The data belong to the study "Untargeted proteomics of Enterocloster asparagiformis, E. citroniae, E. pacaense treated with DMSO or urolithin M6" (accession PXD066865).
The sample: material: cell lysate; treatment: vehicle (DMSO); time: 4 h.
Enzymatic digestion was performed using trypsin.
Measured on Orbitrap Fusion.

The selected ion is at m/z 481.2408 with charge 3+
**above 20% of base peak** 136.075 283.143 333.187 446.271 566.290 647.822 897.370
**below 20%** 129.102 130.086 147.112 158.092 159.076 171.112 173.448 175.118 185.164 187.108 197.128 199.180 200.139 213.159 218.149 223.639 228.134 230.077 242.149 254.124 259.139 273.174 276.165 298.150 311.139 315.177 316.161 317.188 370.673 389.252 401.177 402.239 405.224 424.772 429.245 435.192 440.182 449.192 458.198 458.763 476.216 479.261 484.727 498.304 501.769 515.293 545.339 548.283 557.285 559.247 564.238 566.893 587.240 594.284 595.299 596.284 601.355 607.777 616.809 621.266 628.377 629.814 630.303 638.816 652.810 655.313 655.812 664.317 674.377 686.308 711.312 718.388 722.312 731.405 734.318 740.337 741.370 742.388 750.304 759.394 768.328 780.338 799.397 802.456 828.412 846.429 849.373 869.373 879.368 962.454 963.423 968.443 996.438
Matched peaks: y1 at 175.118, y2 at 276.165, y3 at 333.187, y4 at 446.271, y4 2+ at 223.639, y5 at 545.339, y5 2+ at 273.174, y6 at 674.377, y7 at 731.405, y8 at 846.429, y9 2+ at 501.769, y10 2+ at 566.290, y11 2+ at 647.822, b2 at 311.139, b3 at 440.182, b4 at 596.284, b5 at 711.312, b6 at 768.328, b7 at 897.370, b7 2+ at 449.192, b8 at 996.438, y1-NH3 at 158.092, y2-NH3 at 259.139, y3-H2O at 315.177, y3-NH3 at 316.161, y4-NH3 at 429.245, y8-H2O at 828.412, y10-H2O 2+ at 557.285, y11-H2O 2+ at 638.816, b7-H2O at 879.368, a2 at 283.143, a6 at 740.337, a7 at 869.373, a8 at 968.443, GT internal at 159.076, LG internal at 171.112, VL-CO internal at 185.164, VL internal at 213.159, ERD internal at 401.177, ERDG internal at 458.198, YERD internal at 564.238, Imm-Y at 136.075
Best match: FYERDGEVLGTR, 99%
Modified residues: none; Molecular formula: C63H96N18O21; Calculated monoisotopic mass: 1440.6997 Da; Intensity explained: 78%; Bond coverage: 11 of 11; Measured neutral mass: 1440.701 Da
Likely also present: IIRDYGEDNFAK/3 at m/z 480.91, with y1 at 147.112, y2 at 218.149, y4 at 479.261, b4 at 498.304, y5 at 594.284, b6 at 718.388, b8 at 962.454